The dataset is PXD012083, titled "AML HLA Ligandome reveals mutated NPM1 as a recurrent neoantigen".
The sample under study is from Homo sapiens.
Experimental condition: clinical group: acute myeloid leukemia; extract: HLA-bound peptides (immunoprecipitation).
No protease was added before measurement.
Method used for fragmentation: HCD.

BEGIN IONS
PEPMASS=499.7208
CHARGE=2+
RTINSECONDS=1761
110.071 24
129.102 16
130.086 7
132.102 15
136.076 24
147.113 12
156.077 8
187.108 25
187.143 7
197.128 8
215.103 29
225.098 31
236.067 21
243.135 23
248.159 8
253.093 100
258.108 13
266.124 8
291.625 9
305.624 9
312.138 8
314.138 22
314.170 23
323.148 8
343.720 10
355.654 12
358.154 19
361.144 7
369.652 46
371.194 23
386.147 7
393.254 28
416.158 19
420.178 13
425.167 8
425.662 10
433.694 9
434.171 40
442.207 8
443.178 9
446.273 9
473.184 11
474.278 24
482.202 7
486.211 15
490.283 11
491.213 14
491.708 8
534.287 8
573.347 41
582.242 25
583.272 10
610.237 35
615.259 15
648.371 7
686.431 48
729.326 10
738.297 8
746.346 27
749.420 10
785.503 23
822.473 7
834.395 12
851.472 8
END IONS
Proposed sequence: DHYGHQEL
Match probability: 99%
Also possible: nothing close
Chemical formula: C43H59N13O15
Intensity explained: 51%
Bonds covered: 6 of 7
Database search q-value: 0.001
Species: Homo sapiens
Neutral mass: 997.427 Da
Ion assignments: H immonium at 110.071, y1 at 132.102, Y immonium at 136.076, a2 at 225.098, y2-H2O at 243.135, b2 at 253.093, internal QE at 258.108, internal HQ at 266.124, b5++ at 305.624, internal GHQ at 323.148, internal HYG at 358.154, b6++ at 369.652, y3-H2O at 371.194, b3 at 416.158, b7-H2O++ at 425.167, b7-NH3++ at 425.662, y7-NH3++ at 433.694, b7++ at 434.171, y7++ at 442.207, internal YGHQ at 486.211, precursor-NH3++ at 491.213, a5 at 582.242, b5 at 610.237, y6-NH3 at 729.326, b6 at 738.297, y6 at 746.346
Likely co-fragmented peptide: DVVIVKNGR, charge 2, m/z 500.30; its peaks: b2 at 215.103, b3 at 314.170, y4 at 474.278, y5 at 573.347, y6 at 686.431, y7 at 785.503